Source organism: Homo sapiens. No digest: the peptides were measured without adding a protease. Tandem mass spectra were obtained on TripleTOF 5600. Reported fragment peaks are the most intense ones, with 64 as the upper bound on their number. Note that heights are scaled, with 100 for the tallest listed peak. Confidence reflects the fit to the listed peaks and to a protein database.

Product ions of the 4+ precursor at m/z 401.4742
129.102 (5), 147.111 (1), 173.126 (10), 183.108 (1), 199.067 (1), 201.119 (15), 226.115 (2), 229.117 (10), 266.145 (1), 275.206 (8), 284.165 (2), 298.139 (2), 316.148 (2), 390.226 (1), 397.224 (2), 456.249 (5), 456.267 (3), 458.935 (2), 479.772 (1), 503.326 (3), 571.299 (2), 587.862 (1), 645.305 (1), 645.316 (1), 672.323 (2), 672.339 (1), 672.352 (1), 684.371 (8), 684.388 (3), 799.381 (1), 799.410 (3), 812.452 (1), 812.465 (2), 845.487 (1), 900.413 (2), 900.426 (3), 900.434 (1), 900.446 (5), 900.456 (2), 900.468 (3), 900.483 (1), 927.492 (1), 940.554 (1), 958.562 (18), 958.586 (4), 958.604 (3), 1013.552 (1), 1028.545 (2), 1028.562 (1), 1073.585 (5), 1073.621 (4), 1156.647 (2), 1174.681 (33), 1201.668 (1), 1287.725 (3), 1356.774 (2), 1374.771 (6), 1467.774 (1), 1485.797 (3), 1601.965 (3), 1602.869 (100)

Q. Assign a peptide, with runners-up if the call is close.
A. {"VESITDIRADIDKK": 0.99}

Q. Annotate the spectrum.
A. 129.102 = y1-H2O, 147.111 = y1, 201.119 = a2, 229.117 = b2, 275.206 = y2, 298.139 = b3-H2O, 316.148 = b3, 390.226 = y3, 397.224 = p-NH3++++, 456.249 = internal DIRA, 458.935 = y12+++, 479.772 = y8++, 503.326 = y4, 645.305 = b6, 672.352 = y6-NH3, 845.487 = y7, 940.554 = y8-H2O, 958.562 = y8, 1073.585 = y9, 1156.647 = y10-H2O, 1287.725 = y11, 1356.774 = y12-H2O, 1374.771 = y12, 1485.797 = y13-H2O, 1602.869 = p

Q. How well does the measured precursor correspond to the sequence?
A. Compared with the calculated m/z (401.4729), the error amounts to +3.3 ppm.